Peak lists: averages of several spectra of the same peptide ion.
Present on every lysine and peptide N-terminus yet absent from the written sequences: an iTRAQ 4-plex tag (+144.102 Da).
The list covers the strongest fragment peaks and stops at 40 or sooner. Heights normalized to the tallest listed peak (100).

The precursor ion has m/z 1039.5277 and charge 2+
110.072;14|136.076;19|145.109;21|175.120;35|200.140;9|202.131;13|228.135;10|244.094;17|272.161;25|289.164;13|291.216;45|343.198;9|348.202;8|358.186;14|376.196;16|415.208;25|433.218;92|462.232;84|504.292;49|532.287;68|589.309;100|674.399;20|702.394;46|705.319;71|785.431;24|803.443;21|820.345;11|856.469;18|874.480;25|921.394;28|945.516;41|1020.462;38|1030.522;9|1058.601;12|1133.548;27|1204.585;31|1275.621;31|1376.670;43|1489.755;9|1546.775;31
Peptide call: GSSGVGLTAAIVTDQDTGER (confidence 99%)
Modified residues: only the fixed ones
Molecular formula: C82[13C]3H144N25[15N]O34
Share of listed intensity explained: 92%
Bonds covered: 16 of 19
Fragment ions: 145.11 tag ion, 175.12 y1, 202.13 b1, 244.09 int DQ, 272.16 int GLT, 289.16 b2, 343.20 int GLTA, 348.20 a3, 358.19 b3-H2O, 376.20 b3, 415.21 b4-H2O, 433.22 b4, 462.23 y4, 504.29 a5, 532.29 b5, 589.31 b6, 674.40 a7, 702.39 b7, 705.32 y6, 785.43 b8-H2O, 803.44 b8, 820.35 y7, 856.47 b9-H2O, 874.48 b9, 921.39 y8, 945.52 b10, 1020.46 y9, 1030.52 precursor-H2O++, 1058.60 b11, 1133.55 y10, 1204.59 y11, 1275.62 y12, 1376.67 y13, 1489.76 y14, 1546.78 y15

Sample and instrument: The sample analysed here came from Plasmodium falciparum. Tandem mass spectra were obtained by HCD.